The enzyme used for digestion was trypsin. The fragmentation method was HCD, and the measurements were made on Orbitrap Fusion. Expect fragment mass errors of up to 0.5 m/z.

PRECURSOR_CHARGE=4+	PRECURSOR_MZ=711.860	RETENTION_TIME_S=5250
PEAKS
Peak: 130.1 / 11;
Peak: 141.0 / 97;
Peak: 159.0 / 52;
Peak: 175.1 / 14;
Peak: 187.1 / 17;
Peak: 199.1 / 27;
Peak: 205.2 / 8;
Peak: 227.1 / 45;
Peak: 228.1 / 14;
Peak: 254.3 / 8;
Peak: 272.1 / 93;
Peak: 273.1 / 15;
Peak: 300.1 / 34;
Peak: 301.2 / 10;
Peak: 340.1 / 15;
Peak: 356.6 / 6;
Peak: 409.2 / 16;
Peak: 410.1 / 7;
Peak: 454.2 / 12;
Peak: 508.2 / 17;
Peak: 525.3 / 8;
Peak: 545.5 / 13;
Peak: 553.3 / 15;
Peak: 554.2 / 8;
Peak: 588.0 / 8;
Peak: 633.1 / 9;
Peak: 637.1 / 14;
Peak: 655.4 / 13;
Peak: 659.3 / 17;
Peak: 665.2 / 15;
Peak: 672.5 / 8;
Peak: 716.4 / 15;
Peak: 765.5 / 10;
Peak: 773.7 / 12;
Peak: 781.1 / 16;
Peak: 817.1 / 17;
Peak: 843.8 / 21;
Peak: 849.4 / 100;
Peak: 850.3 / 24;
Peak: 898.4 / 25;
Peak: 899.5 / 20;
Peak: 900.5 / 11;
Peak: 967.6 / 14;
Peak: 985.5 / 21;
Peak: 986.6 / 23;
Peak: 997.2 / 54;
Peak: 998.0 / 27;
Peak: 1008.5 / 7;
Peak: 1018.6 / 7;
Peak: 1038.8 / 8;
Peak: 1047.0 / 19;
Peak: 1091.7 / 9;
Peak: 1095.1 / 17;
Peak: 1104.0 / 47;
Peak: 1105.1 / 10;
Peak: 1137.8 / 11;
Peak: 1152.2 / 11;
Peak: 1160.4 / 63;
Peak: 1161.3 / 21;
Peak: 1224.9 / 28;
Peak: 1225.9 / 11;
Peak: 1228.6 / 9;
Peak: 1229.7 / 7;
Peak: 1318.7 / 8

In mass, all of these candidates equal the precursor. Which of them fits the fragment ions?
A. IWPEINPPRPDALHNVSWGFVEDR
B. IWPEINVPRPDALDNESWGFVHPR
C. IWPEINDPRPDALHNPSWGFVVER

Final answer: B, IWPEINVPRPDALDNESWGFVHPR. For the b and y ions, the match counts are 14 for A, 27 for B and 9 for C.

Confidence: confident, 99%
Ions assigned: 159.0 -> Imm-W, 175.1 -> y1, 205.2 -> y3²⁺, 272.1 -> y2, 300.1 -> b2, 356.6 -> y6²⁺, 409.2 -> y3, 508.2 -> y4 or b4-H2O, 553.3 -> b9²⁺, 655.4 -> y5, 665.2 -> y17³⁺, 672.5 -> y11²⁺, 773.7 -> y20³⁺, 849.4 -> y22³⁺, 898.4 -> y7, 985.5 -> y8, 997.2 -> y17²⁺, 1047.0 -> y18²⁺, 1160.4 -> y20²⁺, 1224.9 -> y21²⁺, 1228.6 -> y10, 1229.7 -> y10 iso1